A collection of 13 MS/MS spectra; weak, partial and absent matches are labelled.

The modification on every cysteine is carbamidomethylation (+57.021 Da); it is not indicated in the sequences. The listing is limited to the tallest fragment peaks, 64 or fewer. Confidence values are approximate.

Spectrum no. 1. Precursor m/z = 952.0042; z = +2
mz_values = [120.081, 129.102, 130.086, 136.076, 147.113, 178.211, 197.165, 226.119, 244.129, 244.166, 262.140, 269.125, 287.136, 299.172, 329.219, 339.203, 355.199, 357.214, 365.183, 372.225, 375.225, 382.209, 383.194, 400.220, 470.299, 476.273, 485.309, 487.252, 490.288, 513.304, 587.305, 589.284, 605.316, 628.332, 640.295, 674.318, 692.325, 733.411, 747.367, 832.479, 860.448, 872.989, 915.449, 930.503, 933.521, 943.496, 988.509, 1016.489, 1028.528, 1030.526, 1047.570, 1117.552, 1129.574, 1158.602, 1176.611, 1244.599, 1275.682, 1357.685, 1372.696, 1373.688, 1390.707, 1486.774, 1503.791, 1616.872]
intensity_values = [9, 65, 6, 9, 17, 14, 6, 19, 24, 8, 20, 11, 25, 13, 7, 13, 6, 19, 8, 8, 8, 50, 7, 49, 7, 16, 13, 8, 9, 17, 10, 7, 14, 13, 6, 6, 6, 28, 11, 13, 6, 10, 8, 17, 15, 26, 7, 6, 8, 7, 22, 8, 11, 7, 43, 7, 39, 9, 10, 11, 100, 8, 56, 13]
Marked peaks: 147.113 -> y1 +K | 262.140 -> y2 +D | 375.225 -> y3 +L | 476.273 -> y4 +T | 605.316 -> y5 +E | 733.411 -> y6 +K | 832.479 -> y7 +V | 933.521 -> y8 +T | 1047.570 -> y9 +N | 1176.611 -> y10 +E | 1275.682 -> y11 +V | 1390.707 -> y12 +D | 1503.791 -> y13 +I | 1616.872 -> y14 +L | 872.989 -> y15++ +K | 129.102 -> y1-H2O | 130.086 -> y1-NH3 | 244.129 -> y2-H2O | 357.214 -> y3-H2O | 587.305 -> y5-H2O | 1158.602 -> y10-H2O | 1372.696 -> y12-H2O | 1373.688 -> y12-NH3 | 1486.774 -> y13-NH3 | 329.219 -> internal TVK | 470.299 -> internal KLID
Match: (ac)-DKLIDVENTVKETLDK via the M+1 peak (confident, 99%)
Theoretical neutral mass: 1900.9993 Da; Backbone bonds with an ion: 15 of 15; Measured neutral mass: 1901.994 Da (M+1 peak); Order not shown by the fragments: none

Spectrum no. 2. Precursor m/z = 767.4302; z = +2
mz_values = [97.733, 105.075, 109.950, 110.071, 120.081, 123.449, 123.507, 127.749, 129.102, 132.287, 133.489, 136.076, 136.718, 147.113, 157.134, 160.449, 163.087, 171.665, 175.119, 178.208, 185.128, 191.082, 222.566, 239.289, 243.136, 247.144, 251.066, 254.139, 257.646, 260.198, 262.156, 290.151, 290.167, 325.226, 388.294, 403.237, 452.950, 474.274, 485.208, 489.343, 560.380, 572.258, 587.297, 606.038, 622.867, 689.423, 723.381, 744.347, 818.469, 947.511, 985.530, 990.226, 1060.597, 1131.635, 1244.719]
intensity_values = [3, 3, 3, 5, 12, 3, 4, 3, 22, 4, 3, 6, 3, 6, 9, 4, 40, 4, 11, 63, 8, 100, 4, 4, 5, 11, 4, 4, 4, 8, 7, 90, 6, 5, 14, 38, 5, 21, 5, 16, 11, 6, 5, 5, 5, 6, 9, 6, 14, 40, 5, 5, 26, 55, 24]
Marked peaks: 147.113 -> y1 +K | 260.198 -> y2 +L | 388.294 -> y3 +K | 489.343 -> y4 +T | 560.380 -> y5 +A | 689.423 -> y6 +E | 818.469 -> y7 +E | 947.511 -> y8 +E | 1060.597 -> y9 +I | 1131.635 -> y10 +A | 1244.719 -> y11 +I | 622.867 -> y11++ | 129.102 -> y1-H2O | 120.081 -> imm F
Match: (ac)-FVIAIEEEATKLK via the M+1 peak (fairly confident, 90%)
Theoretical neutral mass: 1531.8498 Da; Backbone bonds with an ion: 11 of 12; Measured neutral mass: 1532.846 Da (M+1 peak); Order not shown by the fragments: F1-V2

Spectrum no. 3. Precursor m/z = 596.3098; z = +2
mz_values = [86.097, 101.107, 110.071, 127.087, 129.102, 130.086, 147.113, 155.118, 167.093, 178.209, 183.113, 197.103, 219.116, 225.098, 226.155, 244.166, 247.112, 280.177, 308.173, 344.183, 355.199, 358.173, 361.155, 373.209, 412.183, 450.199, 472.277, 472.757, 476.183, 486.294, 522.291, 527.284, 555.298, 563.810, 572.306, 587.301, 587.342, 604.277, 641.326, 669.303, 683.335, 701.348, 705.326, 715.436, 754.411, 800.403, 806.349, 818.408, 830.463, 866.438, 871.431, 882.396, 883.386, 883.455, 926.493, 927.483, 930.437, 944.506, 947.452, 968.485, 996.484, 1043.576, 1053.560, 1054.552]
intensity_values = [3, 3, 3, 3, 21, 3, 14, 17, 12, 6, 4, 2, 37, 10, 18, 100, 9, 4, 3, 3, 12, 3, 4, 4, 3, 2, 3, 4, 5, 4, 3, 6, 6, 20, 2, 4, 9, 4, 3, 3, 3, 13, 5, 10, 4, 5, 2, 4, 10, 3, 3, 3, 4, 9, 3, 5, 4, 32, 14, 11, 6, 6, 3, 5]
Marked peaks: 147.113 -> y1 +K | 244.166 -> y2 +P | 373.209 -> y3 +E | 486.294 -> y4 +L | 587.342 -> y5 +T | 715.436 -> y6 +K | 830.463 -> y7 +D | 944.506 -> y8 +N | 472.757 -> y8++ | 1043.576 -> y9 +V | 522.291 -> y9++ | 247.112 -> b2 +M(ox)V | 361.155 -> b3 +N | 476.183 -> b4 +D | 604.277 -> b5 +K | 705.326 -> b6 +T | 818.408 -> b7 +L | 947.452 -> b8 +E | 129.102 -> y1-H2O | 130.086 -> y1-NH3 | 226.155 -> y2-H2O | 355.199 -> y3-H2O | 926.493 -> y8-H2O | 927.483 -> y8-NH3 | 183.113 -> b2-CH4SO | 412.183 -> b4-CH4SO | 641.326 -> b6-CH4SO | 754.411 -> b7-CH4SO | 800.403 -> b7-H2O | 883.455 -> b8-CH4SO | 219.116 -> a2 | 563.810 -> p-CH4SO++ | 587.301 -> p-NH3++ | 344.183 -> internal TLE | 358.173 -> internal NDK | 472.277 -> internal KTLE | 86.097 -> imm L/I | 101.107 -> imm K
Match: M(ox)VNDKTLEPK via the M+1 peak (confident, 99%)
Theoretical neutral mass: 1189.6013 Da; Backbone bonds with an ion: 9 of 9; Measured neutral mass: 1190.605 Da (M+1 peak); Order not shown by the fragments: none

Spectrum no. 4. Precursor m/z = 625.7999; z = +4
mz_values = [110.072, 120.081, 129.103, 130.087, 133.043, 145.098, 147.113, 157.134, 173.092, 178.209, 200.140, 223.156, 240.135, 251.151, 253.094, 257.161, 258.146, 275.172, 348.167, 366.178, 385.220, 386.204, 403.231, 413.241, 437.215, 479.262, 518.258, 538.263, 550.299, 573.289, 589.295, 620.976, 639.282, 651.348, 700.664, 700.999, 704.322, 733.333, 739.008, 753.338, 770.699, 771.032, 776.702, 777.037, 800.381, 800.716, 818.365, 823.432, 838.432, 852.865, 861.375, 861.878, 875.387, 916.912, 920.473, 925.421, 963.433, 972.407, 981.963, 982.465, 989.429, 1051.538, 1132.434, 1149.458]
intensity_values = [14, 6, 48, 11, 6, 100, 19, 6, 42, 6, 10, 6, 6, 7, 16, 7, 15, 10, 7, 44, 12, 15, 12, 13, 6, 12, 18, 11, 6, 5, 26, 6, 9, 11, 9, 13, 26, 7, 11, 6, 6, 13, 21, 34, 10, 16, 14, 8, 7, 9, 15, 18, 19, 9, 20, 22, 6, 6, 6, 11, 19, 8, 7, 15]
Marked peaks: 147.113 -> y1 +K | 275.172 -> y2 +Q | 403.231 -> y3 +Q | 518.258 -> y4 +D | 589.295 -> y5 +A | 704.322 -> y6 +D | 818.365 -> y7 +N | 875.387 -> y8 +G | 989.429 -> y9 +N | 1149.458 -> y10 +C | 639.282 -> y11++ +K | 753.338 -> y13++ +LD | 861.375 -> y15++ +SE | 925.421 -> y16++ +K | 981.963 -> y17++ +I | 700.664 -> y18+++ +H | 739.008 -> y19+++ +D | 776.702 -> y20+++ +L | 800.381 -> y21+++ +A | 173.092 -> b2 +TA | 538.263 -> b5 +LDH | 651.348 -> b6 +I | 129.103 -> y1-H2O | 130.087 -> y1-NH3 | 257.161 -> y2-H2O | 258.146 -> y2-NH3 | 385.220 -> y3-H2O | 386.204 -> y3-NH3 | 972.407 -> y9-NH3 | 1132.434 -> y10-NH3 | 852.865 -> y15-NH3++ | 916.912 -> y16-NH3++ | 145.098 -> a2 | 223.156 -> internal HI-CO | 251.151 -> internal HI | 253.094 -> internal DH | 366.178 -> internal LDH | 437.215 -> internal ALDH | 479.262 -> internal LDHI | 110.072 -> imm H | 133.043 -> imm C(cam) | 700.999 -> y18+++ iso1 | 777.037 -> y20+++ iso1 | 800.716 -> y21+++ iso1 | 861.878 -> y15++ iso1 | 982.465 -> y17++ iso1
Match: TALDHIKSELDKCNGNDADQQK (confident, 99%)
Theoretical neutral mass: 2499.1660 Da; Backbone bonds with an ion: 19 of 21; Measured neutral mass: 2499.170 Da; Order not shown by the fragments: S8-E9, L10-D11

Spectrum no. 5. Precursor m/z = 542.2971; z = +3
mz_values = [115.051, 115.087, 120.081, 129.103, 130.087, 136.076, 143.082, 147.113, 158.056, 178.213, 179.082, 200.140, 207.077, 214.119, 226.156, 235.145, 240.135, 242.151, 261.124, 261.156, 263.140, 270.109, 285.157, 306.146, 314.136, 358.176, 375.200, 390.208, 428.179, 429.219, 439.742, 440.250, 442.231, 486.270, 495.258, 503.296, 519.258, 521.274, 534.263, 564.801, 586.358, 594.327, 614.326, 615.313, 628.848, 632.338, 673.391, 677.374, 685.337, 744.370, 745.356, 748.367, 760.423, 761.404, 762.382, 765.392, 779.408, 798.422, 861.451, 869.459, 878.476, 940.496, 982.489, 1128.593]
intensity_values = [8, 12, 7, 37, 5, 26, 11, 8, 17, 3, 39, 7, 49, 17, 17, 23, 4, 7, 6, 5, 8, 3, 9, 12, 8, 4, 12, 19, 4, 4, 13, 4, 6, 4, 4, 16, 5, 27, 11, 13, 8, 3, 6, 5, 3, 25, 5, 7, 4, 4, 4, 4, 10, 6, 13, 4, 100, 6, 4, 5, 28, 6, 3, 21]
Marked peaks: nothing assigned
Match: unassigned
Measured neutral mass: 1623.869 Da

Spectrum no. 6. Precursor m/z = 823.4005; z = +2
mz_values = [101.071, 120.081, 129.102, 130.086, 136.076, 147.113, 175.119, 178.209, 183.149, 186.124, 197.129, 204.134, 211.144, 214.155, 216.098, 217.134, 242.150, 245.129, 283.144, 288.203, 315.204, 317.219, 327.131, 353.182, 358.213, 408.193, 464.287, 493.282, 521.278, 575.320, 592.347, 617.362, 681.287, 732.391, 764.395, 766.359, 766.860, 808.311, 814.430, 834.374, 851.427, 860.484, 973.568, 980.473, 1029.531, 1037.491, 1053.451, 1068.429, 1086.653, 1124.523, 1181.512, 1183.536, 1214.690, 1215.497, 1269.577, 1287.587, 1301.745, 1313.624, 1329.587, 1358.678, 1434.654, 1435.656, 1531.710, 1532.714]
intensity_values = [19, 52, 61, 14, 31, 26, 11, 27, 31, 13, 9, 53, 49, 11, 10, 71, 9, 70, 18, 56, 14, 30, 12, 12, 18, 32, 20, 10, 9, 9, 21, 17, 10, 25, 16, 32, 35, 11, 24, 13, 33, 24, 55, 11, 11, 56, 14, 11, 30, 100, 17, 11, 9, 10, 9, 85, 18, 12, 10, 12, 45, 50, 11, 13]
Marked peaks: 147.113 -> y1 +K | 204.134 -> y2 +G | 317.219 -> y3 +L | 464.287 -> y4 +F | 592.347 -> y5 +Q | 764.395 -> y7 +GN(deam) | 851.427 -> y8 +S | 980.473 -> y9 +E | 1037.491 -> y10 +G | 1124.523 -> y11 +S | 1287.587 -> y12 +Y | 1434.654 -> y13 +F | 1531.710 -> y14 +P | 766.359 -> y14++ | 211.144 -> b2 +IP | 358.213 -> b3 +F | 521.278 -> b4 +Y | 1053.451 -> b10 | 1181.512 -> b11 +Q | 129.102 -> y1-H2O | 130.086 -> y1-NH3 | 186.124 -> y2-H2O | 575.320 -> y5-NH3 | 1269.577 -> y12-H2O | 183.149 -> a2 | 493.282 -> a4 | 217.134 -> internal PF-CO | 245.129 -> internal PF | 408.193 -> internal PFY | 681.287 -> internal PFYSGE | 101.071 -> imm Q | 120.081 -> imm F | 136.076 -> imm Y | 766.860 -> y14++ iso1 | 1435.656 -> y13 iso1 | 1532.714 -> y14 iso1
Match: IPFYSGESGN(deam)QFLGK via the M+1 peak (confident, 99%)
Theoretical neutral mass: 1643.7831 Da; Backbone bonds with an ion: 13 of 14; Measured neutral mass: 1644.786 Da (M+1 peak); Order not shown by the fragments: G9-N10

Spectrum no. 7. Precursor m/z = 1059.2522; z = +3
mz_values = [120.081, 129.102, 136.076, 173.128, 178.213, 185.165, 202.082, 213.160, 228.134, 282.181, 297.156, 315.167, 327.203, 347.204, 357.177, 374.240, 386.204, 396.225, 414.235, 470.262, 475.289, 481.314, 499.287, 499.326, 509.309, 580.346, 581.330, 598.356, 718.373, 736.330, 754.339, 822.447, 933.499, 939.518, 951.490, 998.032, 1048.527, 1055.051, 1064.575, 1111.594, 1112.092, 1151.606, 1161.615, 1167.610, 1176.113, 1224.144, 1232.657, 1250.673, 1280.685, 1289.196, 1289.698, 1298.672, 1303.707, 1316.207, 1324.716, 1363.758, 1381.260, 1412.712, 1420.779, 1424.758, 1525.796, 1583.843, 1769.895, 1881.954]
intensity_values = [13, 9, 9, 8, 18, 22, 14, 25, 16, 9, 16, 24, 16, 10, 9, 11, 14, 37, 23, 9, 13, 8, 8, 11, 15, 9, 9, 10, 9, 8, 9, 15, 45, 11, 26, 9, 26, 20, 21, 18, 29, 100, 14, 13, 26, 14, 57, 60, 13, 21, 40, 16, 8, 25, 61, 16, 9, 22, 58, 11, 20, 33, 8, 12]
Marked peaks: nothing assigned
Match: none found
Measured neutral mass: 3174.735 Da

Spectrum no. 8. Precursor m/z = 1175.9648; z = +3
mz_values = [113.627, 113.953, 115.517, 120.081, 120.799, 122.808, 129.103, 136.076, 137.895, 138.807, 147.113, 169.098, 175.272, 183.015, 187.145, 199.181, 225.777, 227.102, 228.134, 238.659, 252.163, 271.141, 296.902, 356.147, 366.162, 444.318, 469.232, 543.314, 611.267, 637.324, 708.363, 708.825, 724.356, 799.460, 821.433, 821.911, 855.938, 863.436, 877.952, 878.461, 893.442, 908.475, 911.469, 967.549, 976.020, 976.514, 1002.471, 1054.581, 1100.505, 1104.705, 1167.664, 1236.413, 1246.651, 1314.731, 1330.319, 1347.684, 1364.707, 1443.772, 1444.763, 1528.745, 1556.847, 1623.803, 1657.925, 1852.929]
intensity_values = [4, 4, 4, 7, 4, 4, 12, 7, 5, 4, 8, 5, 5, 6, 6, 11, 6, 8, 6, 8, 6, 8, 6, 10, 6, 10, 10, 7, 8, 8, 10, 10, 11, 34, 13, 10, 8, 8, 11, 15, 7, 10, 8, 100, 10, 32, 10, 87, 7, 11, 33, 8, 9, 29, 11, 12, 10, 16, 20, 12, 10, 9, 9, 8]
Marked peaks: nothing assigned
Match: no peptide assigned
Measured neutral mass: 3524.873 Da

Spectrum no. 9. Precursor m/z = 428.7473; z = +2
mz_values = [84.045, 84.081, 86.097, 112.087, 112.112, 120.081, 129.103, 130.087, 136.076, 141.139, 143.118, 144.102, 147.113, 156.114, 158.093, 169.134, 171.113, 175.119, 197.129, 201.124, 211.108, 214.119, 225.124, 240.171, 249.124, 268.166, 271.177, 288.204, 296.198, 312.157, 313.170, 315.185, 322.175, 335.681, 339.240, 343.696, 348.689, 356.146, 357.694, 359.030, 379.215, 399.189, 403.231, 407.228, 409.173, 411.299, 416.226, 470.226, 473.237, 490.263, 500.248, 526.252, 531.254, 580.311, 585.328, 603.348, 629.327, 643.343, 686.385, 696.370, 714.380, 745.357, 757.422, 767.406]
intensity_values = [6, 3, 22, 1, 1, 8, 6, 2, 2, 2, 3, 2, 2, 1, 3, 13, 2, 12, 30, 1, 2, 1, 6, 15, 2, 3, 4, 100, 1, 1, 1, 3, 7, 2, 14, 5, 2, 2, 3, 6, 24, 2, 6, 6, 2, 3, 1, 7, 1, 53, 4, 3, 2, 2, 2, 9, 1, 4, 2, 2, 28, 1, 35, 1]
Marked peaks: 175.119 -> y1 +R | 288.204 -> y2 +L | 403.231 -> y3 +N(deam) | 490.263 -> y4 +S | 158.093 -> y1-NH3 | 271.177 -> y2-NH3 | 473.237 -> y4-NH3 | 86.097 -> imm L/I | 112.087 -> imm R-NH3
Match: (ac)-IIPSN(deam)LR via the M+1 peak (fairly confident, 85%) / (ac)-IPISN(deam)LR via the M+1 peak (doubtful, 5%)
These differ by one swap of neighbours.
Theoretical neutral mass: 854.4862 Da; Backbone bonds with an ion: 4 of 6; Measured neutral mass: 855.480 Da (M+1 peak); Order not shown by the fragments: I1-P3

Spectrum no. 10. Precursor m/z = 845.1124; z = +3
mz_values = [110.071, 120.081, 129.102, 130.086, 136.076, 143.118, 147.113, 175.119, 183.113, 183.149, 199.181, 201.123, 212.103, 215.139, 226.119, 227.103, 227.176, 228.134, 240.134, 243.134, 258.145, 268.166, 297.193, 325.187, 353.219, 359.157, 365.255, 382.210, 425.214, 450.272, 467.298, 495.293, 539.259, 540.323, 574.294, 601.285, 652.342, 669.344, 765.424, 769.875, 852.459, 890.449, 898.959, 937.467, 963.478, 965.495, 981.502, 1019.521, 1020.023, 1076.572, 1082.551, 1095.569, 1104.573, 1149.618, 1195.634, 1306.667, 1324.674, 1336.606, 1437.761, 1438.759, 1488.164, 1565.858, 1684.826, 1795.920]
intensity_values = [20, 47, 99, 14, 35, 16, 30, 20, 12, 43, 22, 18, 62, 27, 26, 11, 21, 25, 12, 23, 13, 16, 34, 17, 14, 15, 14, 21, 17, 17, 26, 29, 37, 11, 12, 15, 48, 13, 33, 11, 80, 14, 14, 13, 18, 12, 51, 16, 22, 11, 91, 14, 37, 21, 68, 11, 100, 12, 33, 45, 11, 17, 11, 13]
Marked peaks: 175.119 -> y1 +R | 425.214 -> y3 +SY | 539.259 -> y4 +N | 652.342 -> y5 +I | 765.424 -> y6 +L | 981.502 -> y8 +ES | 1082.551 -> y9 +T | 1195.634 -> y10 +L | 1324.674 -> y11 +E | 1437.761 -> y12 +I | 1565.858 -> y13 +K | 1795.920 -> y15 +N(deam)D | 1019.521 -> y17++ +LE | 1104.573 -> y19++ +GL | 212.103 -> b3 +GGP | 325.187 -> b4 +L | 382.210 -> b5 +G | 495.293 -> b6 +L | 1095.569 -> b11 | 1306.667 -> y11-H2O | 297.193 -> a4 | 467.298 -> a6 | 183.113 -> internal SL-H2O | 199.181 -> internal LL-CO | 201.123 -> internal SL | 215.139 -> internal LT | 227.176 -> internal LL | 228.134 -> internal IN | 243.134 -> internal LE | 268.166 -> internal GPL | 359.157 -> internal N(deam)DK | 136.076 -> imm Y | 1020.023 -> y17++ iso1 | 1438.759 -> y12 iso1
Match: GGPLGLLEN(deam)DKIELTESLINSYR via the M+1 peak (confident, 99%)
Theoretical neutral mass: 2531.3119 Da; Backbone bonds with an ion: 16 of 22; Measured neutral mass: 2532.315 Da (M+1 peak); Order not shown by the fragments: G1-P3, L7-E8, N9-D10, E16-S17, S21-Y22

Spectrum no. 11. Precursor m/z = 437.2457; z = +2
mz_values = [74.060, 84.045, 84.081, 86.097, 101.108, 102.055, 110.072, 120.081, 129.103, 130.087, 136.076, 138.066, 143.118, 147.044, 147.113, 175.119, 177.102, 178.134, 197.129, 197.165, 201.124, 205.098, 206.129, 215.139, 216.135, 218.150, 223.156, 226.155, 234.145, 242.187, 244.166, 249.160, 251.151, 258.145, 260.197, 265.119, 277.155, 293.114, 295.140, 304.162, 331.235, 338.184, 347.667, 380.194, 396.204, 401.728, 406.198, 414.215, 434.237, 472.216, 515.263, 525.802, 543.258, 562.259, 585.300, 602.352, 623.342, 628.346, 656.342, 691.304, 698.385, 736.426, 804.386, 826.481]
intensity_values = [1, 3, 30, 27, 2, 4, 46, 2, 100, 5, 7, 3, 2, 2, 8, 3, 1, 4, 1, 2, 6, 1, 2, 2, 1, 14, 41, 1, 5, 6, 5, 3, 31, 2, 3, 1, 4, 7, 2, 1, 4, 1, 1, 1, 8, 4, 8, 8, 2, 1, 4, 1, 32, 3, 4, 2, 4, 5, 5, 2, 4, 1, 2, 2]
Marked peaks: nothing assigned
Match: no reliable match
Measured neutral mass: 872.477 Da

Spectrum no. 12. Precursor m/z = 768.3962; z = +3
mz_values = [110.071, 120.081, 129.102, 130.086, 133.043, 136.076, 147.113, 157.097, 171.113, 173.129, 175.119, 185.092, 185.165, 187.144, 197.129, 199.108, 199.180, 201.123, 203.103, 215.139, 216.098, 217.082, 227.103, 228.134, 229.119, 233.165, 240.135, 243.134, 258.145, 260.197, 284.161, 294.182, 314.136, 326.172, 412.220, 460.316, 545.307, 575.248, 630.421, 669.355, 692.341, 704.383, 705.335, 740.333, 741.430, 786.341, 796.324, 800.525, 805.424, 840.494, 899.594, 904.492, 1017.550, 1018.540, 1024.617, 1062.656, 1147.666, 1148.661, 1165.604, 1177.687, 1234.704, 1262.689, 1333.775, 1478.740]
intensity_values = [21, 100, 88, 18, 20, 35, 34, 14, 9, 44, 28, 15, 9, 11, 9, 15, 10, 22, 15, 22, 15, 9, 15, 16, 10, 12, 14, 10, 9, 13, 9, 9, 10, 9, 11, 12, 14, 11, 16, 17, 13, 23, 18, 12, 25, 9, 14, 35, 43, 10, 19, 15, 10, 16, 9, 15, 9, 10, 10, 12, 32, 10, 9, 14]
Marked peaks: nothing assigned
Match: unidentified
Measured neutral mass: 2302.167 Da

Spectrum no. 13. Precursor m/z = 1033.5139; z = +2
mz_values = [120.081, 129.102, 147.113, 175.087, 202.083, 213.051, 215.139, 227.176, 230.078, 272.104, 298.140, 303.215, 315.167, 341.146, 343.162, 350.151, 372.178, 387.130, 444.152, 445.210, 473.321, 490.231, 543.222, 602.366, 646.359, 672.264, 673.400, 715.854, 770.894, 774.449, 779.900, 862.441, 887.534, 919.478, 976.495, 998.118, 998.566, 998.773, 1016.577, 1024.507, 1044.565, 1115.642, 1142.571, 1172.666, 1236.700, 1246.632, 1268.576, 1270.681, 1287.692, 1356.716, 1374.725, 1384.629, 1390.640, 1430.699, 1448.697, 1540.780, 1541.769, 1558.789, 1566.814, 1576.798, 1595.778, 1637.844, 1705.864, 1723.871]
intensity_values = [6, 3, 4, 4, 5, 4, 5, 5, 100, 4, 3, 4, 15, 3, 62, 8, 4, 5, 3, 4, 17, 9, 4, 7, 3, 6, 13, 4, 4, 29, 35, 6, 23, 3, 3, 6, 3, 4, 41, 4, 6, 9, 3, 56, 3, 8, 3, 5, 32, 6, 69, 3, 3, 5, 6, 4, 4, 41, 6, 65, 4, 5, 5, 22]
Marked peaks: 147.113 -> y1 +K | 303.215 -> y2 +R | 473.321 -> y4 +GI | 602.366 -> y5 +E | 673.400 -> y6 +A | 774.449 -> y7 +T | 887.534 -> y8 +I | 1016.577 -> y9 +E | 1115.642 -> y10 +V | 1172.666 -> y11 +G | 1287.692 -> y12 +D | 1374.725 -> y13 +S | 1576.798 -> y14 +W(ox) | 1723.871 -> y15 +F | 862.441 -> y15++ | 230.078 -> b2 +DN | 343.162 -> b3 +L | 490.231 -> b4 +F | 129.102 -> y1-H2O | 998.566 -> y9-H2O | 1356.716 -> y13-H2O | 1558.789 -> y14-H2O | 779.900 -> y14-H2O++ | 1705.864 -> y15-H2O | 213.051 -> b2-NH3 | 202.083 -> a2 | 315.167 -> a3 | 1024.507 -> p-H2O++ | 215.139 -> internal IT | 350.151 -> internal FW(ox) | 120.081 -> imm F
Match: DNLFW(ox)SDGVEITAEGIRK (confident, 99%)
Theoretical neutral mass: 2065.0116 Da; Backbone bonds with an ion: 15 of 17; Measured neutral mass: 2065.013 Da; Order not shown by the fragments: D1-N2, G15-I16

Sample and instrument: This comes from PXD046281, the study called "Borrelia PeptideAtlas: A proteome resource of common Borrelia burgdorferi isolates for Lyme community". The sample comes from Borreliella burgdorferi. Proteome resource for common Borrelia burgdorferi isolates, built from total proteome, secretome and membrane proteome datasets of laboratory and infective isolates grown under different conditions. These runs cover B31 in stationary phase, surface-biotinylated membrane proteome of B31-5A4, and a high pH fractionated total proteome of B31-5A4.